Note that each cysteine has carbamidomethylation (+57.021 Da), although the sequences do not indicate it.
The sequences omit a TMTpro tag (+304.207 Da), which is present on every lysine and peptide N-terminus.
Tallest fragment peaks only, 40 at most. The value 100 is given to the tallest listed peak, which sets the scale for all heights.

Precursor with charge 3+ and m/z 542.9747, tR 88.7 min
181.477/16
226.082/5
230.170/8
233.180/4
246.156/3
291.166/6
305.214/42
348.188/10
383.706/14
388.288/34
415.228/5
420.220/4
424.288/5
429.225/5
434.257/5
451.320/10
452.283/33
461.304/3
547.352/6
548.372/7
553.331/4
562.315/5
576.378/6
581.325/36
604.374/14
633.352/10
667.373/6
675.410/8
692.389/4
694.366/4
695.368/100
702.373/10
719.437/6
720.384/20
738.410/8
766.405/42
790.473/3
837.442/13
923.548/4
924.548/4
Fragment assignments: 548.372 y_2+ +KP, 719.437 y_4+ +GN, 790.473 y_5+ +A, 452.283 b_1+ +F, 581.325 b_2+ +E, 695.368 b_3+ +N, 766.405 b_4+ +A, 837.442 b_5+ +A, 424.288 a_1+, 553.331 a_2+, 667.373 a_3+, 738.410 a_4+, 547.352 int(NK), 604.374 int(GNK), 675.410 int(AGNK), 305.214 whole tag
Peptide: FENAAAGNKP
Match confidence: firm, 99%
Alternatives: none
Calculated monoisotopic mass: 1625.9023 Da; Precursor mass error: +0.0 ppm; Share of listed intensity explained: 63%; Cleavages seen: 7 of 9; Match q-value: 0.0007; Cleavage: one end was not made by the enzyme; Order not shown by the fragments: G7-N8, K9-P10

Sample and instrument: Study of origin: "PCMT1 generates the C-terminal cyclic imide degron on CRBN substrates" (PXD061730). The study's record names Homo sapiens and Mus musculus. Sample conditions: run type: fraction series; material: hippocampus; tmt channels: wild type and Crbn knockout mice (4 each); fraction: 4. Digestion enzyme: trypsin. Instrument: Orbitrap Eclipse (fragmentation by HCD).